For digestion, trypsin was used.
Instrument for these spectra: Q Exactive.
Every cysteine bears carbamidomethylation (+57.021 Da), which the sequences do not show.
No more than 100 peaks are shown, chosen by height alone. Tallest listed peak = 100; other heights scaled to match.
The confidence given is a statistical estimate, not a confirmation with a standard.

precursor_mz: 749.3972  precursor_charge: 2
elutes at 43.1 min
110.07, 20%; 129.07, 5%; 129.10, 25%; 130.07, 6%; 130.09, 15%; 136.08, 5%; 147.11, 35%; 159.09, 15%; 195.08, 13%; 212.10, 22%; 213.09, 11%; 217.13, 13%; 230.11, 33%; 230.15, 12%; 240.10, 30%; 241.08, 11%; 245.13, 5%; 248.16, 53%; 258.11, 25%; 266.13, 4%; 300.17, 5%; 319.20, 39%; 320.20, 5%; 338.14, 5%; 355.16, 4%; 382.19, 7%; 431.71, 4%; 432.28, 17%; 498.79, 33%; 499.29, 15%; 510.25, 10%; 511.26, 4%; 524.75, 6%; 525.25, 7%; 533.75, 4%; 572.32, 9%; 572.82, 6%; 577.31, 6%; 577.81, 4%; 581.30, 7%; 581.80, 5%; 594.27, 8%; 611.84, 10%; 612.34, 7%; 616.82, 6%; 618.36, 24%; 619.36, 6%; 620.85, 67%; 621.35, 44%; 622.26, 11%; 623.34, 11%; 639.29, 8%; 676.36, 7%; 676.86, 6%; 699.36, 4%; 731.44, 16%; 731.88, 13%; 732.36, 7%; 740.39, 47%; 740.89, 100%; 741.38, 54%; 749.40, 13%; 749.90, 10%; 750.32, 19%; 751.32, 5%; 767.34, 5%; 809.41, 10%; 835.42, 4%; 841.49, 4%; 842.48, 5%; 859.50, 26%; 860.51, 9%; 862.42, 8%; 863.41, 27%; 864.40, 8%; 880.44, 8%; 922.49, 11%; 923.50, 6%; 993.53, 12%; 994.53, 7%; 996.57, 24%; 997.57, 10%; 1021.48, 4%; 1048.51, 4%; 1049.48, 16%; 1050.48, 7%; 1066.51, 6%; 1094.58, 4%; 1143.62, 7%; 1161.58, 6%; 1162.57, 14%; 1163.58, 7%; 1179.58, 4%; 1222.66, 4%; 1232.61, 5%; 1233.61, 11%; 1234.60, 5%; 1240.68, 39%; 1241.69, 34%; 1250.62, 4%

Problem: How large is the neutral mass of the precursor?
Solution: The calculation (m/z − 1.00728) × 2 returns 1496.780 Da.

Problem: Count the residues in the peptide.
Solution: A total of 12 residues.

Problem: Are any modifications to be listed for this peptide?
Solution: None to report.

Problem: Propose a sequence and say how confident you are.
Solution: QEPFHQIWLATK [confident]

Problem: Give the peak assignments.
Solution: 740.89: prec-NH3(2+) | 620.85: y10(2+) | 741.38: prec-NH3(2+) M+1 | 248.16: y2 | 740.39: prec-H2O(2+) | 621.35: y10(2+) M+1 | 1240.68: y10 | 319.20: y3 | 147.11: y1 | 1241.69: y10 M+1 | 230.11: a2 | 498.79: y8(2+) | 240.10: b2-H2O | 863.41: b7-NH3 | 859.50: y7 | 129.10: y1-H2O | 258.11: b2 | 996.57: y8 | 618.36: y5 | 110.07: imm(H) | 432.28: y4 | 1049.48: b8-NH3 | 731.44: y6 | 499.29: y8(2+) M+1 | 130.09: y1-NH3 | 159.09: imm(W) | 1162.57: b9-NH3 | 749.40: prec(2+) | 217.13: int(PF-CO) | 230.15: y2-H2O | 241.08: b2-NH3 | 1233.61: b10-NH3 | 623.34: int(PFHQI) | 622.26: b5-NH3 | 997.57: y8 M+1 | 749.90: prec(2+) M+1 | 510.25: int(PFHQ) | 611.84: y10-H2O(2+) | 809.41: int(PFHQIW) | 572.32: y9(2+) | 860.51: y7 M+1 | 862.42: b7-H2O | 864.40: b7-NH3 M+1 | 880.44: b7 | 639.29: b5 | 612.34: y10-H2O(2+) M+1 | 525.25: b8-NH3(2+) | 1050.48: b8-NH3 M+1 | 1143.62: y9 | 581.30: b9-H2O(2+) | 1163.58: b9-NH3 M+1 | 382.19: int(PFH) | 524.75: b8-H2O(2+) | 572.82: y9(2+) M+1 | 1161.58: b9-H2O | 619.36: y5 M+1 | 1066.51: b8 | 616.82: b10-H2O(2+) | 767.34: b6 | 842.48: y7-NH3 | 581.80: b9-H2O(2+) M+1 | 338.14: b3-NH3 | 1232.61: b10-H2O | 300.17: int(IW) | 1234.60: b10-NH3 M+1 | 320.20: y3 M+1 | 245.13: int(PF) | 266.13: int(HQ) | 511.26: int(PFHQ) M+1 | 1250.62: b10 | 355.16: b3 | 841.49: y7-H2O | 431.71: b7-H2O(2+)

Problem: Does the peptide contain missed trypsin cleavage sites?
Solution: No missed cleavages.